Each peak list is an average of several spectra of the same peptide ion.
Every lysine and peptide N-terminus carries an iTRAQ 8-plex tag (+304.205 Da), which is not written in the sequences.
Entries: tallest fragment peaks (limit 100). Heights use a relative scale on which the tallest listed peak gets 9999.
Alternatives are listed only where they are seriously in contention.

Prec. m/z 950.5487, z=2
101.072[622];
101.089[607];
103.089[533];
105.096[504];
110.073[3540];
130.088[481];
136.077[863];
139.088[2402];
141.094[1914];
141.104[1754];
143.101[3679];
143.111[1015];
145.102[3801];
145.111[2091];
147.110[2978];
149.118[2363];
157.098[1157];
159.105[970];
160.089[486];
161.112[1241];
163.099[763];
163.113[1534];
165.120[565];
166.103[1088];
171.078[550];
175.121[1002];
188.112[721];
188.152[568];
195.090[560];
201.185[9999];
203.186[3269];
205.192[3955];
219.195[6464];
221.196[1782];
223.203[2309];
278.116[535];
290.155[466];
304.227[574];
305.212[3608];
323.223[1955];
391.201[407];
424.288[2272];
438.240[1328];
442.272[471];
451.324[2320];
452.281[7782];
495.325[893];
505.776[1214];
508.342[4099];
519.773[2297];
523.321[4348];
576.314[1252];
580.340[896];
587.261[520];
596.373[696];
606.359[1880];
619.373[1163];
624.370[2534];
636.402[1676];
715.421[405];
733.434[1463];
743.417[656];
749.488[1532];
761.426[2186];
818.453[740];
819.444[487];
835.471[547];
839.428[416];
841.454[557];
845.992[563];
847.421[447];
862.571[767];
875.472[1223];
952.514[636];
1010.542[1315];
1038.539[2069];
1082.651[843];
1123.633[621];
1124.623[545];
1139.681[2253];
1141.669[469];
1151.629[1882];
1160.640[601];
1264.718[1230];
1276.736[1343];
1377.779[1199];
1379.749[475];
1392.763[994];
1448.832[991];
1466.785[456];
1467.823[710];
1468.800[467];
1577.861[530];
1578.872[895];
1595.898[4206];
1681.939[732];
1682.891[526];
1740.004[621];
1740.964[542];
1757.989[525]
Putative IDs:
- FATHGGYLLQGK, high, 99%
Formula: C74[13C]14H138N22[15N]2O22 | Calculated mass: 1899.0828 Da | Bond coverage: 11 of 11 | Protein: Bifunctional aldehyde-alcohol dehydrogenase AdhE (adhE, P0A9Q7) | Residues: 266-277 | Species: Escherichia coli
Fragment annotation: 452.281 (b1), 523.321 (b2), 508.342 (y2), 305.212 (intact tag), 110.073 (immonium H), 624.370 (b3), 451.324 (y1), 519.773 (b7++), 424.288 (a1), 1139.681 (y8), 761.426 (b4), 1038.539 (b7), 1151.629 (b8), 606.359 (b3-H2O), 636.402 (y3), 749.488 (y4), 733.434 (a4), 1276.736 (y9), 438.240 (b6++), 1010.542 (a7), 576.314 (b8++), 1264.718 (b9), 875.472 (b6), 1377.779 (y10), 619.373 (y3-NH3), 1392.763 (b10), 1448.832 (y11), 495.325 (a2), 136.077 (immonium Y), 1082.651 (y7), 862.571 (y5), 818.453 (b5), 596.373 (a3), 743.417 (b4-H2O), 101.072 (immonium Q), 1123.633 (a8), 1124.623 (a8 13C), 278.116 (int GGY), 819.444 (b5 13C), 391.201 (int GGYL)

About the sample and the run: The sample is from Escherichia coli. Spectra were acquired by HCD fragmentation.